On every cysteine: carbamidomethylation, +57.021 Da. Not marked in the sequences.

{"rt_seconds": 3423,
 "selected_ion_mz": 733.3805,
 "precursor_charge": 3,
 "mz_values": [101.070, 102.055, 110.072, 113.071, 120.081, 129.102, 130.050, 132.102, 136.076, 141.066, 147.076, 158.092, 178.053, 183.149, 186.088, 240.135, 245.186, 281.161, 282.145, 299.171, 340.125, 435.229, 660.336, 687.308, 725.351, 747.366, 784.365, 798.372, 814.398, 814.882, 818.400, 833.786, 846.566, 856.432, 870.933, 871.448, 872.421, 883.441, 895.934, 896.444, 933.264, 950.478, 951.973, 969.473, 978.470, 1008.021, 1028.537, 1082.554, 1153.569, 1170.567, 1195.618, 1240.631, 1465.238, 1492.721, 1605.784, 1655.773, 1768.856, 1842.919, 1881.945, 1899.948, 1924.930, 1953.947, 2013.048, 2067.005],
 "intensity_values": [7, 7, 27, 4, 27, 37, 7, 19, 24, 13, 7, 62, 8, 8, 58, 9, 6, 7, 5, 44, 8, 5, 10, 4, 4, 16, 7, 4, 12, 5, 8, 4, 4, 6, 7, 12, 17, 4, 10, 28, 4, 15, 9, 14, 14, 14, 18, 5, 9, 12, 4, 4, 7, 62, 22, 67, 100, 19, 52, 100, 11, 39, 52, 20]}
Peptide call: NALGGADRLTSNPLASHDYIL (firm, 99%)
Mods: none
Mass error: +3.1 ppm
Bonds covered: 10 of 20
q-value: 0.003
Measured neutral mass: 2197.120 Da
Residues the ladder does not order: N1-A2, G5-N12, P13-L14, H17-D18
Fragment assignments: 132.102 [y1], 245.186 [y2], 660.336 [y5], 747.366 [y6], 818.400 [y7], 1028.537 [y9], 1842.919 [y17], 1899.948 [y18], 950.478 [y18²⁺], 2013.048 [y19], 186.088 [b2], 299.171 [b3], 1170.567 [b12], 895.934 [b18²⁺], 1953.947 [b19], 2067.005 [b20], 1768.856 [y16-NH3], 1881.945 [y18-H2O], 281.161 [b3-H2O], 282.145 [b3-NH3], 1153.569 [b12-NH3], 158.092 [a2], 340.125 [int. SHD], 110.072 [imm(H)], 136.076 [imm(Y)]

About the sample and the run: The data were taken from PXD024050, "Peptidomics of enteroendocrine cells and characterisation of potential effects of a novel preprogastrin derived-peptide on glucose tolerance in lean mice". Source species: Mus musculus. These are peptides measured without any protease digest. The experiment used Q Exactive as its mass spectrometer.